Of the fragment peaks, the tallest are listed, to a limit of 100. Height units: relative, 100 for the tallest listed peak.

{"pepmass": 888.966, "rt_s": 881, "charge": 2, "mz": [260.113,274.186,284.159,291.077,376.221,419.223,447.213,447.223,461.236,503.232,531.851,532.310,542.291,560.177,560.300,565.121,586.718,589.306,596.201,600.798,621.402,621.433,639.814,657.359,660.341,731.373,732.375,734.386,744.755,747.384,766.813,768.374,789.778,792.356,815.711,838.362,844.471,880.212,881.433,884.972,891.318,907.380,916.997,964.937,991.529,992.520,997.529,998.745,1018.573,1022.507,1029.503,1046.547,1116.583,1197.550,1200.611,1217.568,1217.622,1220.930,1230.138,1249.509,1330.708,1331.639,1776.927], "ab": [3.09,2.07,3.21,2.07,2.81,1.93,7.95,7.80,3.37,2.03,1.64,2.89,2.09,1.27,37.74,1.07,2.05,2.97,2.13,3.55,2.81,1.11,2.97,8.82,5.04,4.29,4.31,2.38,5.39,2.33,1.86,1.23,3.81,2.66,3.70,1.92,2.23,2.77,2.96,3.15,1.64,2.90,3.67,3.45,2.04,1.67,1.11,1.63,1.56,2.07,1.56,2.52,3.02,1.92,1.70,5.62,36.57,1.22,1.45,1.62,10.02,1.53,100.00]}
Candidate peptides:
* PSVYIPEFIAANQTAR (0.99)
PTMs: none
Molecular formula: C81H125N21O24
Cleavages seen: 9 of 15
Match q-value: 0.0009
Protein's organism: Mus musculus
Annotation: y5 = 589.306; y6 = 660.341; y7 = 731.373; y8 = 844.471; y9 = 991.529; y11 = 1217.622; y12 = 1330.708; y13++ = 747.384; b3 = 284.159; b4 = 447.223; b5 = 560.300; b6 = 657.359; b9 = 1046.547; y11-NH3 = 1200.611; y11-NH3++ = 600.798; b5-H2O = 542.291; a5 = 532.310; p = 1776.927; int VYI = 376.221; int EFIA = 461.236

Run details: The sample was obtained from Mus musculus. Digest: trypsin.